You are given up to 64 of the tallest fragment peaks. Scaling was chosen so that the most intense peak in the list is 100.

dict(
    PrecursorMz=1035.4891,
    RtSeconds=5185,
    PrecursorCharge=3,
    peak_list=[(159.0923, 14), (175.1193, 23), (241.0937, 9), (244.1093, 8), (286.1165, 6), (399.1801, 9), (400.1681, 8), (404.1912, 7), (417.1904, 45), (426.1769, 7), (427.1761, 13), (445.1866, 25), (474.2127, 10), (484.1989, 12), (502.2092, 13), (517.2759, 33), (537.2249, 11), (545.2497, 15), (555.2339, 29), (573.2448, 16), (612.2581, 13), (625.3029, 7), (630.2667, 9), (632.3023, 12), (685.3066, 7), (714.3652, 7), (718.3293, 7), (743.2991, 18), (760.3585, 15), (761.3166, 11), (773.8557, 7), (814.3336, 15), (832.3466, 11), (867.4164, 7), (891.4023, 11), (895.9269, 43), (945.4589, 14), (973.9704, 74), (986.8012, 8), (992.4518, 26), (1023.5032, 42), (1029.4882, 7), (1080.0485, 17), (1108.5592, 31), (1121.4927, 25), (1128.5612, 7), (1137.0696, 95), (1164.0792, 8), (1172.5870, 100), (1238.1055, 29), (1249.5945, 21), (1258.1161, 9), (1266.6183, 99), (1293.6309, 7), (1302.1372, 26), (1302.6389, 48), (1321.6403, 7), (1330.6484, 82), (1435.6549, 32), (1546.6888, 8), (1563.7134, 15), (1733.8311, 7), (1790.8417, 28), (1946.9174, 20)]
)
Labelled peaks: 175.1193 is y1 +R, 404.1912 is y3 +ND, 517.2759 is y4 +L, 632.3023 is y5 +D, 760.3585 is y6 +Q, 891.4023 is y7 +M, 992.4518 is y8 +T, 1121.4927 is y9 +E, 1249.5945 is y10 +K, 625.3029 is y10++, 1435.6549 is y12 +GE, 718.3293 is y12++, 1563.7134 is y13 +Q, 1733.8311 is y15 +GI, 867.4164 is y15++, 1790.8417 is y16 +G, 895.9269 is y16++, 945.4589 is y17++ +V, 1946.9174 is y18 +G, 973.9704 is y18++, 1023.5032 is y19++ +V, 1080.0485 is y20++ +L, 1108.5592 is y21++ +G, 1137.0696 is y22++ +G, 1172.5870 is y23++ +A, 1238.1055 is y24++ +M, 1266.6183 is y25++ +G, 1302.1372 is y26++ +A, 1330.6484 is y27++ +G, 445.1866 is b5, 502.2092 is b6 +G, 573.2448 is b7 +A, 630.2667 is b8 +G, 832.3466 is b10 +MA, 1546.6888 is y13-NH3, 1128.5612 is y22-NH3++, 1164.0792 is y23-NH3++, 1258.1161 is y25-NH3++, 1293.6309 is y26-NH3++, 1321.6403 is y27-H2O++, 241.0937 is b4-H2O, 427.1761 is b5-H2O, 484.1989 is b6-H2O, 555.2339 is b7-H2O, 612.2581 is b8-H2O, 743.2991 is b9-H2O, 814.3336 is b10-H2O, 417.1904 is a5, 474.2127 is a6, 545.2497 is a7, 1029.4882 is parent-H2O+++, 244.1093 is GW internal, 159.0923 is Imm-W, 1302.6389 is y26++ 13C
Rank 1: GGSGWGAGMAGGLVGVGGIQGEKETMQDLNDR [0.99]
Mods: none
Calculated monoisotopic mass: 3103.4451 Da
Mass error: +0.1 ppm
Bonds covered: 24 of 31
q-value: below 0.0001
Protein match: Keratin 18 (KRT18, A0A5G2RBD3)
Location: 52-83
Taxon: Sus scrofa
Residues whose order the peaks leave open: G1-W5, G18-I19, G21-E22, N30-D31

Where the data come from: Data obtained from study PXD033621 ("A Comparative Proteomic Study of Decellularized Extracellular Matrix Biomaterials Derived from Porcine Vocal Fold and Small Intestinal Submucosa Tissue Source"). Derived from Sus scrofa. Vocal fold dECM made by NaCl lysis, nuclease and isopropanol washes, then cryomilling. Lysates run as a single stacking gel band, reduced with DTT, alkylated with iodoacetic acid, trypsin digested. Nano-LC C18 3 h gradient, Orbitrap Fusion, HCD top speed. Sample conditions: material: vocal fold; treatment: decellularized. Digestion protease: trypsin. Instrument | Orbitrap Fusion.